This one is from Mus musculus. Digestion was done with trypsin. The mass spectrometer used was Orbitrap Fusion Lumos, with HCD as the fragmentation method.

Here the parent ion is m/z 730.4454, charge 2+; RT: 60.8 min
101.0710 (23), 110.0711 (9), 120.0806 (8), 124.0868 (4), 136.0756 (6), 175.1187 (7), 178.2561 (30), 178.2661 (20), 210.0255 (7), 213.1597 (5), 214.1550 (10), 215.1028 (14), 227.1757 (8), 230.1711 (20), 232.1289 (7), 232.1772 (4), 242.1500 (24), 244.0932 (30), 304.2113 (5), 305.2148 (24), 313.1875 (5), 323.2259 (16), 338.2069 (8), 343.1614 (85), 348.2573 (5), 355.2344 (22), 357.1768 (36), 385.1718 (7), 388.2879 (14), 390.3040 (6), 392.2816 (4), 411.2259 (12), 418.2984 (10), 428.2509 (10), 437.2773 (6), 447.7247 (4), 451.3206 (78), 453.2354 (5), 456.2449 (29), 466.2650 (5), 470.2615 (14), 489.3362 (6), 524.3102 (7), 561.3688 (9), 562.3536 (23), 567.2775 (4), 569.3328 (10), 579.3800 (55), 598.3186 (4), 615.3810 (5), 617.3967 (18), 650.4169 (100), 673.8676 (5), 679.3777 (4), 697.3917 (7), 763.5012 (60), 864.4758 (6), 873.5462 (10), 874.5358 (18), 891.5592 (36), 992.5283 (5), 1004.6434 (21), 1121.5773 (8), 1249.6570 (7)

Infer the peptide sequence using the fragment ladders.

The 2+ precursor at m/z 730.4454 corresponds to a neutral mass of 1458.876 Da.

y ladder, read from the C-terminal end, beginning with water plus a proton (19.018):
y1 451.3206: +432.3028 = K(+304.21)
y2 579.3800: +128.0594 = Q
y3 650.4169: +71.0369 = A
y4 763.5012: +113.0843 = L/I
y5 891.5592: +128.0580 = Q
y6 1004.6434: +113.0842 = L/I
Beyond the last y ion, up to the whole peptide (MH+): 455.24 = unidentified residues

b series from the N-terminal end, starting value H+ (1.007):
b2 215.1028: +214.0955 = a gap, perhaps D + V
b3 343.1614: +128.0586 = Q
b4 456.2449: +113.0835 = L/I
b5 569.3328: +113.0879 = L/I
b6 697.3917: +128.0589 = Q

These singly charged ions give only part of the sequence: [gap 214.0955]QLLQLAQK(tmtpro). L is written for L/I.

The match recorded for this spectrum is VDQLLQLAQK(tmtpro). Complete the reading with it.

214.0955 = VD (calculated 214.095)
Calculated mass 1458.873 Da; observed 1458.876 Da.

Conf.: confident
Identified fragments:
  101.0710 immonium Q
  214.1550 int QL-CO
  215.1028 b2
  227.1757 int LL
  242.1500 int QL
  244.0932 int DQ
  305.2148 whole tag
  313.1875 int QLA
  343.1614 b3
  355.2344 int QLL
  357.1768 int DQL
  428.2509 a4
  451.3206 y1
  456.2449 b4
  470.2615 int DQLL
  561.3688 y2-H2O
  562.3536 y2-NH3
  569.3328 b5
  579.3800 y2
  650.4169 y3
  679.3777 b6-H2O
  697.3917 b6
  763.5012 y4
  864.4758 b8-NH3
  874.5358 y5-NH3
  891.5592 y5
  1004.6434 y6